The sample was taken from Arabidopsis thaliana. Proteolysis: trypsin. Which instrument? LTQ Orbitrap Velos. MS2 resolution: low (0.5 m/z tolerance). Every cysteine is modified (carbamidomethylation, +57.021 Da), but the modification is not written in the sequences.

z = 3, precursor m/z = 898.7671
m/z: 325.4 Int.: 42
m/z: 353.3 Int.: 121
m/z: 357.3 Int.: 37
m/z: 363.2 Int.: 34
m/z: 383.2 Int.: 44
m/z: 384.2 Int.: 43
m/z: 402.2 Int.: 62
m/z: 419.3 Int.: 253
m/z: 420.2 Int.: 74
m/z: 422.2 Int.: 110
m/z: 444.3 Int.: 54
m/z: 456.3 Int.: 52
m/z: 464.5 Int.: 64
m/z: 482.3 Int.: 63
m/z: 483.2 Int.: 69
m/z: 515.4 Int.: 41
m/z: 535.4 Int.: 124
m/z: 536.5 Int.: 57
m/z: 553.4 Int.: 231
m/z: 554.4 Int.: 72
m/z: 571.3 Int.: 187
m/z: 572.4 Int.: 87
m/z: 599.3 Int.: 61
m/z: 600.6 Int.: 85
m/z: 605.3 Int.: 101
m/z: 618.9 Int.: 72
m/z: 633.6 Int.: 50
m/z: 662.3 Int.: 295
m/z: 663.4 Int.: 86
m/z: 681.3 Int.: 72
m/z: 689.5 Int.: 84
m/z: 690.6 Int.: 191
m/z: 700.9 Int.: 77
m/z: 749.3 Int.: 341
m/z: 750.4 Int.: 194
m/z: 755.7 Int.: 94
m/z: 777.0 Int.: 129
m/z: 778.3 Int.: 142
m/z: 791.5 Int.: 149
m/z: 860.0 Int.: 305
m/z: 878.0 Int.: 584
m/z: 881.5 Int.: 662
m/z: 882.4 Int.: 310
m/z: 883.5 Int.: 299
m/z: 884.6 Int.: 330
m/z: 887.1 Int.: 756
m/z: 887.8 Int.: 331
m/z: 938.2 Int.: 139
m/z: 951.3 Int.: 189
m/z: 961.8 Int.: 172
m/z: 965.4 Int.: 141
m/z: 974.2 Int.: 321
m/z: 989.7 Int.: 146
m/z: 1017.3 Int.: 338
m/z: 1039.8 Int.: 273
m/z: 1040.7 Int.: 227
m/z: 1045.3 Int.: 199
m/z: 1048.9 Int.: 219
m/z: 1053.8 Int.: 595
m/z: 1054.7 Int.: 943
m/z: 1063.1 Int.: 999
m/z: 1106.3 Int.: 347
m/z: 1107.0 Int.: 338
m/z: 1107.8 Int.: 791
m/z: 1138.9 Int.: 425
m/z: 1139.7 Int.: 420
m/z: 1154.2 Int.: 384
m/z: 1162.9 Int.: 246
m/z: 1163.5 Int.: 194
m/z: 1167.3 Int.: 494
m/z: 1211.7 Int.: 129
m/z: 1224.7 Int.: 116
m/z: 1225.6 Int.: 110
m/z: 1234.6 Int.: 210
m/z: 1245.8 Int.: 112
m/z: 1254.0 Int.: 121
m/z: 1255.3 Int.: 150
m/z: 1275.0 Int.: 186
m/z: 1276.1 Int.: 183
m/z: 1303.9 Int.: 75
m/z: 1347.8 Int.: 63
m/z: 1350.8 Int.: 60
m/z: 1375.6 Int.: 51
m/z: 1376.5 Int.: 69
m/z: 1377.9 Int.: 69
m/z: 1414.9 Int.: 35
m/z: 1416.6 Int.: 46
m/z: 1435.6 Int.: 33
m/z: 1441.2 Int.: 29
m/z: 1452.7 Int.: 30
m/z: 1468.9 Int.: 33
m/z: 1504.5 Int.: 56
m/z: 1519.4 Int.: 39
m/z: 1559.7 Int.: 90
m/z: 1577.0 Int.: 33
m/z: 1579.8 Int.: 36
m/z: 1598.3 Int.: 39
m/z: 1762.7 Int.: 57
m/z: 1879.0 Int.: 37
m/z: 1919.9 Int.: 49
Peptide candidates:
1. VASISLPTS(fo)CASAGTQCLISGWGNTK	15%
2. (fo)-VASISLPTSCASAGTQCLISGWGNTK	10%
3. VASISLPT(fo)SCASAGTQCLISGWGNTK	10%
Assigned peaks (top candidate): [(353.3, "b4-H2O"), (402.2, "y4-NH3"), (419.3, "y4"), (420.2, "y4 isotope"), (553.4, "b6-H2O"), (554.4, "b6-H2O isotope"), (571.3, "b6"), (572.4, "b6 isotope"), (605.3, "y5"), (662.3, "y6"), (663.4, "y6 isotope"), (749.3, "y7"), (750.4, "y7 isotope"), (884.6, "b9"), (1017.3, "b20++"), (1138.9, "b22++"), (1162.9, "y22++"), (1167.3, "b23++"), (1275.0, "b25++"), (1347.8, "y12-NH3"), (1559.7, "b16"), (1579.8, "y15")]